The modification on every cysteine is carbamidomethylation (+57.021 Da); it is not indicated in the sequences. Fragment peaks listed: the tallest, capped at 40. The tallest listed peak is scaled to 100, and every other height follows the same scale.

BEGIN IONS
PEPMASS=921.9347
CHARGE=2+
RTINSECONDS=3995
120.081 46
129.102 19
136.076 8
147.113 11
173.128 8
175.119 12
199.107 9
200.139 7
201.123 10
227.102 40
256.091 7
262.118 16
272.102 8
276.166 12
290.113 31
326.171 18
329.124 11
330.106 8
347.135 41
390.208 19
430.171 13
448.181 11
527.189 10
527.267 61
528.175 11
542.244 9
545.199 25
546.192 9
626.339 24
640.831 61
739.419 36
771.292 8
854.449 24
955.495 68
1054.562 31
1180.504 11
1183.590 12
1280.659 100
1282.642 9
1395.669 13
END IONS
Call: [+27.9949]-NFGTDPEVTDLVHNTR [0.85]
Theoretical neutral mass: 1841.8544 Da
Precursor mass error: +0.2 ppm
Matched intensity: 86%
Backbone bonds with an ion: 13 of 15
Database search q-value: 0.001
Taxon: Homo sapiens
Measured neutral mass: 1841.855 Da
Stretches of unproven order: N1-F2, P6-E7
Peak assignments: 175.119: y1 | 276.166: y2 | 390.208: y3 | 527.267: y4 | 626.339: y5 | 739.419: y6 | 854.449: y7 | 955.495: y8 | 1054.562: y9 | 1280.659: y11 | 640.831: y11²⁺ | 290.113: b2 | 347.135: b3 | 448.181: b4 | 272.102: b2-H2O | 329.124: b3-H2O | 330.106: b3-NH3 | 430.171: b4-H2O | 545.199: b5-H2O | 771.292: b7-H2O | 262.118: a2 | 173.128: internal-VT-CO | 199.107: internal-PE-CO | 201.123: internal-VT | 227.102: internal-PE | 326.171: internal-PEV | 542.244: internal-PEVTD | 120.081: imm F

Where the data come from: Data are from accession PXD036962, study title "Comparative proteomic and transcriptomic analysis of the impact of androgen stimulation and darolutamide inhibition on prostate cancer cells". Sampled organism(s): Homo sapiens. Sample conditions: strain: VCaP; material: prostate cancer cell line. Enzymatic digestion was performed using trypsin. For these measurements the instrument was Q Exactive Plus and fragmentation was done by HCD.